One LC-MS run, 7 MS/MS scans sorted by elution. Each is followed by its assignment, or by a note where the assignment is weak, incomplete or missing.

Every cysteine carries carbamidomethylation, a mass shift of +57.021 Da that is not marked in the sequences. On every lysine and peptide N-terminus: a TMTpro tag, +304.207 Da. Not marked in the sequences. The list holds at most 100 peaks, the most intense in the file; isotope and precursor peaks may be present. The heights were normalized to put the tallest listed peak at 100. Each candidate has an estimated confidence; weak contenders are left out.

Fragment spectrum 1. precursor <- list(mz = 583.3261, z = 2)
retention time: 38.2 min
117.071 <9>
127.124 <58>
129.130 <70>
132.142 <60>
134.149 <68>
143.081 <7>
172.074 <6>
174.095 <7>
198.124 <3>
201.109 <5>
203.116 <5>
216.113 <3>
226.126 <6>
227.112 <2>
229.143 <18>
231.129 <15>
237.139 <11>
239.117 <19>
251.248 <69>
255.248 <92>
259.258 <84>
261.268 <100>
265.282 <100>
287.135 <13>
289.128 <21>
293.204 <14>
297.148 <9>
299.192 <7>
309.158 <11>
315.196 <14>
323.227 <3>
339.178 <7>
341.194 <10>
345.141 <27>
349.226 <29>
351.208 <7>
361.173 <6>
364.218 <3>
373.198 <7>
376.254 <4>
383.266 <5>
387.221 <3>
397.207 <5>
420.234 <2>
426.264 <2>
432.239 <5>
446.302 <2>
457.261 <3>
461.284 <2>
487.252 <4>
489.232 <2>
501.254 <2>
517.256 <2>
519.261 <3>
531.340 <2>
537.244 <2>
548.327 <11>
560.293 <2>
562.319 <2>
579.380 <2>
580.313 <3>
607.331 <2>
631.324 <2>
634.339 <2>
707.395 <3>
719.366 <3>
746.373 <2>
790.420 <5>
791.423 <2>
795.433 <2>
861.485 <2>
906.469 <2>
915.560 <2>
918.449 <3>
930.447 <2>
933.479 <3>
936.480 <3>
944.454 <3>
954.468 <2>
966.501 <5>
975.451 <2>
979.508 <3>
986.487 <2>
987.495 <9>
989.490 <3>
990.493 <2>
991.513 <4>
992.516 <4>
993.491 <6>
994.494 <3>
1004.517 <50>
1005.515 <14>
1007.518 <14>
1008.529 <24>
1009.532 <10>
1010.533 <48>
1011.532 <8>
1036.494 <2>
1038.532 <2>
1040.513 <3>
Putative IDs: unassigned

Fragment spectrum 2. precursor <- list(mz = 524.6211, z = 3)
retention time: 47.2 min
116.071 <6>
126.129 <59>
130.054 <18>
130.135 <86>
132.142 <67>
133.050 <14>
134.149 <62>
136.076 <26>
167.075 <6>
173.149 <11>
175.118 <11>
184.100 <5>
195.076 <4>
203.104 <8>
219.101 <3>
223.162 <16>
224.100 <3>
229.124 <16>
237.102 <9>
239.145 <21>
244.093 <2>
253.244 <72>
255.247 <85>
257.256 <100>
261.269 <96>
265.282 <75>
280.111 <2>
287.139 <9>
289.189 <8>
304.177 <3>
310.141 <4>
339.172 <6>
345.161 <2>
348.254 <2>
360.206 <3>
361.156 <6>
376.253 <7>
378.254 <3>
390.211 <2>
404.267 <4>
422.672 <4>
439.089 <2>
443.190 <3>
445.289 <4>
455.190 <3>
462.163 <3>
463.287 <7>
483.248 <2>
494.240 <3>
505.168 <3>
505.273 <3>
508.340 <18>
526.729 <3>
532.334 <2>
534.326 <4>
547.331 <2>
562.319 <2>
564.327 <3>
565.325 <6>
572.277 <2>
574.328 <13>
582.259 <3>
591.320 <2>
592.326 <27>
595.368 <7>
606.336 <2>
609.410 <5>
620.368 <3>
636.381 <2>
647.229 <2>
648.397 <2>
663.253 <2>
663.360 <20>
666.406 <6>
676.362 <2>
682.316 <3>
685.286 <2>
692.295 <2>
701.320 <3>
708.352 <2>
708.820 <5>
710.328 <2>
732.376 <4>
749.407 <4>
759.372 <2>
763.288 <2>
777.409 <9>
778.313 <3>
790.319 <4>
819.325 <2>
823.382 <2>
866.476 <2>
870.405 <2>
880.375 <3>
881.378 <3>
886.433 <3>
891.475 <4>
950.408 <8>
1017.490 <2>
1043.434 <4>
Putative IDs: {"ASEANEASGK": "90%"}
Modified residues: only the fixed ones; Termini: one end was not made by the enzyme
Explained peaks: 508.340 y2, 595.368 y3, 666.406 y4, 376.253 b1, 463.287 b2, 592.326 b3, 663.360 b4, 777.409 b5, 289.189 y3-H2O++, 648.397 y4-H2O, 891.475 y6-H2O, 348.254 a1, 564.327 a3, 749.407 a5, 126.129 tag reporter, 130.135 tag reporter, 132.142 tag reporter, 134.149 tag reporter

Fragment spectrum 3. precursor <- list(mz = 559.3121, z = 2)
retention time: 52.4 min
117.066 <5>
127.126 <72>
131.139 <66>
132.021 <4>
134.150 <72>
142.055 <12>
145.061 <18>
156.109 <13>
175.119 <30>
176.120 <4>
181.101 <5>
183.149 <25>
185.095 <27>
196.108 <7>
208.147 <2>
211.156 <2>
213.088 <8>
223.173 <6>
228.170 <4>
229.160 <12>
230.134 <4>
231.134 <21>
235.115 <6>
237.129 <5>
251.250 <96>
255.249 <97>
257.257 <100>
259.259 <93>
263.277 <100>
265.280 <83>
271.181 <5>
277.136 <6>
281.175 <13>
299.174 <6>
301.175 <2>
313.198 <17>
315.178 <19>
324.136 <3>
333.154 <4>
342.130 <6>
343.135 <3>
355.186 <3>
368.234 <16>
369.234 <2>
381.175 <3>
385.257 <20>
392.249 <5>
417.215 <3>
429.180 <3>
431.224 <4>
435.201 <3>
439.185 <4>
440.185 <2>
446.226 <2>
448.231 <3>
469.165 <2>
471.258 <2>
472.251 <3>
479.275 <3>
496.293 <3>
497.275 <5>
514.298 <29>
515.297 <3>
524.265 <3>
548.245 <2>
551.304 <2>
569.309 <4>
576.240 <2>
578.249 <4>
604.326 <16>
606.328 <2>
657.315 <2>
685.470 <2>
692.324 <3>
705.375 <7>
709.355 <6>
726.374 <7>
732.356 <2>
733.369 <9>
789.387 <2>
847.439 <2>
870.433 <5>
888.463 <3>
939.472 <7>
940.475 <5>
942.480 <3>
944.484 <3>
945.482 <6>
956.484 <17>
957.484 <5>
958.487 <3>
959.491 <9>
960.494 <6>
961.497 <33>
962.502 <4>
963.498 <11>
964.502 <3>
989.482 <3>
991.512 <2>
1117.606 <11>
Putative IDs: no peptide assigned

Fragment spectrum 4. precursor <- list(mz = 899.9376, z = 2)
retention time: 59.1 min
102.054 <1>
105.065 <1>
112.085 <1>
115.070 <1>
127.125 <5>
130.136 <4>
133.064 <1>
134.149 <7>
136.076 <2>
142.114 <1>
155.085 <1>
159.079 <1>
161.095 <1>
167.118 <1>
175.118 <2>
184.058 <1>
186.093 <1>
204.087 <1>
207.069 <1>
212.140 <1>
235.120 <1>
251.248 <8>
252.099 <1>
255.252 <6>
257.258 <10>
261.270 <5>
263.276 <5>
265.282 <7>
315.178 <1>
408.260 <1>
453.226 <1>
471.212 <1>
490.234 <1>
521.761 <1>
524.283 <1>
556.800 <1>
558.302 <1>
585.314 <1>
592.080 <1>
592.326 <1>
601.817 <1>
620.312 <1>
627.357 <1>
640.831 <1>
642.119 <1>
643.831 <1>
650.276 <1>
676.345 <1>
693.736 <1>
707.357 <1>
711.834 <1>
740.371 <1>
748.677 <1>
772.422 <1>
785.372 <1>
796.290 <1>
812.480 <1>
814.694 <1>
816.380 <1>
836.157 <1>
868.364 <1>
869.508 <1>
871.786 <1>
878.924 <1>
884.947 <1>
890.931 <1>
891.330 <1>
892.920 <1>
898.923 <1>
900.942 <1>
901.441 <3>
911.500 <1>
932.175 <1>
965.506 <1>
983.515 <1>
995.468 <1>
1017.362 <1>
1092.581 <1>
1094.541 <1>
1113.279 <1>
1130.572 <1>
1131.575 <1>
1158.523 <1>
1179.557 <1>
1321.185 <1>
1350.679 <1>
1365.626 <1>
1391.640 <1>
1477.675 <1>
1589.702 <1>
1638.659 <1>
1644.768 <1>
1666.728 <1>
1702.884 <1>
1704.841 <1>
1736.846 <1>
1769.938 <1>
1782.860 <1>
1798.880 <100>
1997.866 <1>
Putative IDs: {"EGESPPASAYETTR": "60%"}
Explained peaks: 175.118 y1, 740.371 y6, 995.468 y9, 1179.557 y11, 1365.626 y13, 620.312 b3, 707.357 b4, 1130.572 b9, 592.326 a3, 890.931 precursor-H2O++, 1798.880 precursor, 102.054 imm E, 136.076 imm Y, 127.125 tag reporter, 130.136 tag reporter, 134.149 tag reporter, 1131.575 b9 iso1

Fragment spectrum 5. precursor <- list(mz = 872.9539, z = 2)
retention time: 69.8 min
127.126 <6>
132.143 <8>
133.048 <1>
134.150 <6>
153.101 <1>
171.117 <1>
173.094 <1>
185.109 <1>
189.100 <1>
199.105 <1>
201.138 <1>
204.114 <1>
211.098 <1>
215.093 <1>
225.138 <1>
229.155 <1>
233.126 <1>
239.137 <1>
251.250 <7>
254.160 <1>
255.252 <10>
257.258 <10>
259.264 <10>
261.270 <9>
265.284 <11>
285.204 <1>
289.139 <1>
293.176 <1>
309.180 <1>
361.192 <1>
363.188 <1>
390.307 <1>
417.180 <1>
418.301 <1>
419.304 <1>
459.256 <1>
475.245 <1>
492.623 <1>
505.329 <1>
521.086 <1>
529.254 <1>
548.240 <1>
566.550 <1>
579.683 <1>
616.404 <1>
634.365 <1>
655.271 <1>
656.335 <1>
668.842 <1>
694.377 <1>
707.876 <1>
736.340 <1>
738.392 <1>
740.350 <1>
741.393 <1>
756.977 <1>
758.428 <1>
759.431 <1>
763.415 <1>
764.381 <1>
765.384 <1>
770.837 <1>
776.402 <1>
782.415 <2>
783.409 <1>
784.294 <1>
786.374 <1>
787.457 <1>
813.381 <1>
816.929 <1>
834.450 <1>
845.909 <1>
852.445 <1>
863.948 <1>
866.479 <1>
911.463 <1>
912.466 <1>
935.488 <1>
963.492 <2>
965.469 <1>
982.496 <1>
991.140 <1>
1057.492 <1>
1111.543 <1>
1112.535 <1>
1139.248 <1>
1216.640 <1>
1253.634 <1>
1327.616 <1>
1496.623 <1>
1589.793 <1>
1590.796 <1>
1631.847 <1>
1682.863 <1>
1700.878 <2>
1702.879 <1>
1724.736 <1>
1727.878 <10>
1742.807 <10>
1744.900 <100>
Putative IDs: {"LSEEAEPRPTTPN": "60%"}
Explained peaks: 529.254 y5, 782.415 y7, 911.463 y8, 982.496 y9, 1111.543 y10, 1327.616 y12, 418.301 b1, 505.329 b2, 634.365 b3, 763.415 b4, 834.450 b5, 963.492 b6, 1216.640 b8, 707.876 b10++, 965.469 y9-NH3, 390.307 a1, 863.948 precursor-H2O++, 1744.900 precursor, 127.126 tag reporter, 132.143 tag reporter, 134.150 tag reporter, 419.304 b1 iso1, 912.466 y8 iso1

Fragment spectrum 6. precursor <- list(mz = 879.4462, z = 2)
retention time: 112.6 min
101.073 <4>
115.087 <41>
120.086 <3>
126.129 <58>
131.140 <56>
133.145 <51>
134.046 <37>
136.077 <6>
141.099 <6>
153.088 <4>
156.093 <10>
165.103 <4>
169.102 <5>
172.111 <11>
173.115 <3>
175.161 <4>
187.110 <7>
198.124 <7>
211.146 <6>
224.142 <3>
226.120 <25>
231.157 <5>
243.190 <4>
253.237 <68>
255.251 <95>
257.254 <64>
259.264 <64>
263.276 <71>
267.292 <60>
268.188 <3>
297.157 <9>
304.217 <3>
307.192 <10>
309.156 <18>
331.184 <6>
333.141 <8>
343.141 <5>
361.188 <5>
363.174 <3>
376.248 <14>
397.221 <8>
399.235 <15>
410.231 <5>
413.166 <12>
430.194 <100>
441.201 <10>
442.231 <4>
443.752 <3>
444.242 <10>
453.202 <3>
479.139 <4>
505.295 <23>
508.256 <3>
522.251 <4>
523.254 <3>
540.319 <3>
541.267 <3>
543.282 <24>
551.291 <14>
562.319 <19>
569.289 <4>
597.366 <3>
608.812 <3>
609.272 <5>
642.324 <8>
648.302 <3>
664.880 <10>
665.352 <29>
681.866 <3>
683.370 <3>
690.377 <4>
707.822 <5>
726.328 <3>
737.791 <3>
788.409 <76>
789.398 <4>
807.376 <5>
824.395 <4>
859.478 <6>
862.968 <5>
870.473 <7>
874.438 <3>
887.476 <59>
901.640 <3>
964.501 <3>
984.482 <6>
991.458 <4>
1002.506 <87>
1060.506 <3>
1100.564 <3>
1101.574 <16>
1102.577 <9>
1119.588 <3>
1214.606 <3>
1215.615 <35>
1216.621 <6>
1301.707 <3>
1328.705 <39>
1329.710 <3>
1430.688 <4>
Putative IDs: {"AEGPEVDVNLPQAD": "99%"}
Modified residues: only the fixed ones; Organism: Cricetulus griseus; Termini: one end was not made by the enzyme
Explained peaks: 333.141 y3, 430.194 y4, 543.282 y5, 376.248 b1, 505.295 b2, 562.319 b3, 788.409 b5, 887.476 b6, 1002.506 b7, 1101.574 b8, 1215.615 b9, 1328.705 b10, 413.166 y4-NH3, 984.482 b7-H2O, 297.157 int PQA, 441.201 int PEVD, 442.231 int DVNL, 126.129 tag reporter, 131.140 tag reporter, 133.145 tag reporter, 1102.577 b8 iso1, 1216.621 b9 iso1, 1329.710 b10 iso1

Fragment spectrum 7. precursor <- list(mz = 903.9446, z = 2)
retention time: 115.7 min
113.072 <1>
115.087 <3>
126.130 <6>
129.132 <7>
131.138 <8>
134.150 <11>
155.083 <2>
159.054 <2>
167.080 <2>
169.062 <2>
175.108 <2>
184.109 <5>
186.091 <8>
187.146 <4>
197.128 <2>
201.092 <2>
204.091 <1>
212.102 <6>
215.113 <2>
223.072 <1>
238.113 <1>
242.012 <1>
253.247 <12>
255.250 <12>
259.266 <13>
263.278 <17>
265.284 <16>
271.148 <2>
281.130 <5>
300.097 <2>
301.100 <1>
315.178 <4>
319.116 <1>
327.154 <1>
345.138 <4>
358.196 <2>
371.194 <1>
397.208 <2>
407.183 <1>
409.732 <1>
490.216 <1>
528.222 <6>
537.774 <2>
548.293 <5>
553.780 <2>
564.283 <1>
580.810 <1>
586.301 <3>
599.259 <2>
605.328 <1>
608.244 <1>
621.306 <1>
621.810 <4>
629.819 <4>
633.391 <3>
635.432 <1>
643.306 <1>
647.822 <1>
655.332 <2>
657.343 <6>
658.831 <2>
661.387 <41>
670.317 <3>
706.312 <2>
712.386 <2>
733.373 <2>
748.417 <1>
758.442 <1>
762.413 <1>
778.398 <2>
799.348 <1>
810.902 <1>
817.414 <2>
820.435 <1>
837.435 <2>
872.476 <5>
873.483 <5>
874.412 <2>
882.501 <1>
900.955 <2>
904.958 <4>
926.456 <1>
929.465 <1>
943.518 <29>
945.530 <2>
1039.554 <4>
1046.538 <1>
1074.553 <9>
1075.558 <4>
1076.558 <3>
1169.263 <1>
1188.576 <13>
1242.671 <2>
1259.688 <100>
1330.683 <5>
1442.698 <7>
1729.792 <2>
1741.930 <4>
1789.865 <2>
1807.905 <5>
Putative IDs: {"QDLPNAMNAAEITD": "99%"}
Modified residues: only the fixed ones; Termini: one end was not made by the enzyme
Explained peaks: 548.293 b2, 661.387 b3, 758.442 b4, 872.476 b5, 943.518 b6, 1074.553 b7, 1330.683 b10, 1442.698 b11-NH3, 633.391 a3, 528.222 int PNAMN, 599.259 int PNAMNA, 126.130 tag reporter, 129.132 tag reporter, 131.138 tag reporter, 134.150 tag reporter, 873.483 b5 iso1, 1075.558 b7 iso1, 1076.558 b7 iso2

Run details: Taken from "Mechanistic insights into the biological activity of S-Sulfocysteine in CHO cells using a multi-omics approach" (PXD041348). The sample was sourced from Cricetulus griseus. Sample conditions: run type: fraction series; strain: CHO-K1 GS; material: cells; extract: tryptic peptides, high pH reversed-phase fraction; fraction: fraction 1. The enzyme used for digestion was trypsin. Instrument: timsTOF Pro.